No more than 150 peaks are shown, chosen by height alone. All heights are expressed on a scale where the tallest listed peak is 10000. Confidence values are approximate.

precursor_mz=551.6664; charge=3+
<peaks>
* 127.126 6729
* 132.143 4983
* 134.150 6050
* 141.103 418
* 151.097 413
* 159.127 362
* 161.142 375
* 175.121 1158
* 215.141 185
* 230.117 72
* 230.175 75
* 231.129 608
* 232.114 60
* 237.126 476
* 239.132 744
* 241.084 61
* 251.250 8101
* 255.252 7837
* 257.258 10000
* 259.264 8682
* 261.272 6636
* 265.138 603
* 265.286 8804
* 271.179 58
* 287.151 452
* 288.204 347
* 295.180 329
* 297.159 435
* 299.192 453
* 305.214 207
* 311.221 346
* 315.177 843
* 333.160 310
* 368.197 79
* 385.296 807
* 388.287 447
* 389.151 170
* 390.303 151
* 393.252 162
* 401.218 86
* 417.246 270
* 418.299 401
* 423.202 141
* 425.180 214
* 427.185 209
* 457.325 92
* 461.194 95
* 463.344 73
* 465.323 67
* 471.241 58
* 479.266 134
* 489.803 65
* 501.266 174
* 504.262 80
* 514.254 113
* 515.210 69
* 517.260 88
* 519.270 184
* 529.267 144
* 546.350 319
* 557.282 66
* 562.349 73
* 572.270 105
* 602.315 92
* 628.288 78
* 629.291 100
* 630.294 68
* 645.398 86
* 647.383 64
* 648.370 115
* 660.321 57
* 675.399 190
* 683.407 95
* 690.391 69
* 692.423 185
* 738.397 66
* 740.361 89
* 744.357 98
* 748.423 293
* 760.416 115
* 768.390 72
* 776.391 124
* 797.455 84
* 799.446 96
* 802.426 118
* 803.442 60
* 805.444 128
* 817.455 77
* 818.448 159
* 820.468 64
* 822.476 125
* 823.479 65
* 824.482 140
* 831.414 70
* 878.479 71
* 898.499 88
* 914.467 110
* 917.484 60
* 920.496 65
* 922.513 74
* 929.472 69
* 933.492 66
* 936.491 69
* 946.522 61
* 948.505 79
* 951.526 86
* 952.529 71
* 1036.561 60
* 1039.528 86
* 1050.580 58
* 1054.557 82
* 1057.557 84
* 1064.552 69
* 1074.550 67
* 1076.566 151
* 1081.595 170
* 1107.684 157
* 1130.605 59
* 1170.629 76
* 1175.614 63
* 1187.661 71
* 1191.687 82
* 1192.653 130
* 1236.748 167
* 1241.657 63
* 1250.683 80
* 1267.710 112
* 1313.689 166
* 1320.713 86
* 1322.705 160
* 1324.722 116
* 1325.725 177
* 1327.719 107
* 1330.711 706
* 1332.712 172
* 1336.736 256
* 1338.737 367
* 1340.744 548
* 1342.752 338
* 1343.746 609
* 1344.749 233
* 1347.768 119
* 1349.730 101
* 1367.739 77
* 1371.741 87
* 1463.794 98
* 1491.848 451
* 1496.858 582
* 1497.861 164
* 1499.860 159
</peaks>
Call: [TMTpro]-LQEK[TMTpro]EELR
Confidence in the match: high, 90%
PTMs: a TMTpro tag on the N-terminus and a TMTpro tag on K4; Chemical formula: C60[13C]14H127N15[15N]4O22; Calculated mass: 1651.9754 Da; Explained intensity: 23%; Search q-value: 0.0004; Neutral mass: 1651.977 Da; Order not fixed by the main ion series: K4-E5
Ions assigned: y1+ at 175.12; y2+ at 288.20; y3+ at 417.25; y5++ at 489.80; b1+ at 418.30; b2+ at 546.35; b3+ at 675.40; b5+ at 1236.75; b6++ at 683.41; y2-NH3+ at 271.18; y4-NH3+ at 529.27; y4-NH3++ at 265.14; b6-H2O+ at 1347.77; a1+ at 390.30; cleaved tag at 305.21; tag reporter at 127.13; tag reporter at 132.14; tag reporter at 134.15

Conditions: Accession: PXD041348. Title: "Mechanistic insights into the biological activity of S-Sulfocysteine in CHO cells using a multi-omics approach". The origin of the sample is Cricetulus griseus. The sample: run type: fraction series; strain: CHO-K1 GS; material: cells; extract: tryptic peptides, high pH reversed-phase fraction; fraction: fraction 2. The proteins were cleaved with trypsin. The spectra were recorded on timsTOF Pro.